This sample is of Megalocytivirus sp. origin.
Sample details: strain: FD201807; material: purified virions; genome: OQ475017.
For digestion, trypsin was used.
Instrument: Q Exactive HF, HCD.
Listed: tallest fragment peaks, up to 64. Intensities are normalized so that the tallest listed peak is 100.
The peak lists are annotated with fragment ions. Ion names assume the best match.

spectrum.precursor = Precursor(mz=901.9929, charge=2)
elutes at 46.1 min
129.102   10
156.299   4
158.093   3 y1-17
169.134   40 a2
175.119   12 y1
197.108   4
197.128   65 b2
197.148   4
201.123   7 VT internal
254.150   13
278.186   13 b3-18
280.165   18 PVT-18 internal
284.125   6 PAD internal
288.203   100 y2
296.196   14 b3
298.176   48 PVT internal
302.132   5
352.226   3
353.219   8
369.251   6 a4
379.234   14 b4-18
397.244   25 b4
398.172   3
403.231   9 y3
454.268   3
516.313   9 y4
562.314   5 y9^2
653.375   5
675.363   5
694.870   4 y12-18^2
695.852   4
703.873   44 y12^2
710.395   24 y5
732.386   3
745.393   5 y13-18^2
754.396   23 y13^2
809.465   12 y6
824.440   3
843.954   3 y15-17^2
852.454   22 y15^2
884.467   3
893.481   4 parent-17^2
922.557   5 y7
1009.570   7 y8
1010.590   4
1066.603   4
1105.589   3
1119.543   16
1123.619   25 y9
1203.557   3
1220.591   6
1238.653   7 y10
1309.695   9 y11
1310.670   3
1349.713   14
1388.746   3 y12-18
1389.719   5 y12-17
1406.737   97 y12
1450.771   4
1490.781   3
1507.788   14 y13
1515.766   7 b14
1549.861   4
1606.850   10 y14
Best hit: VPVTPADNSLVH[Carbamidomethyl]LDLR (prob. 75%); something unlisted (prob. 25%)
Observed mass: 1801.971 Da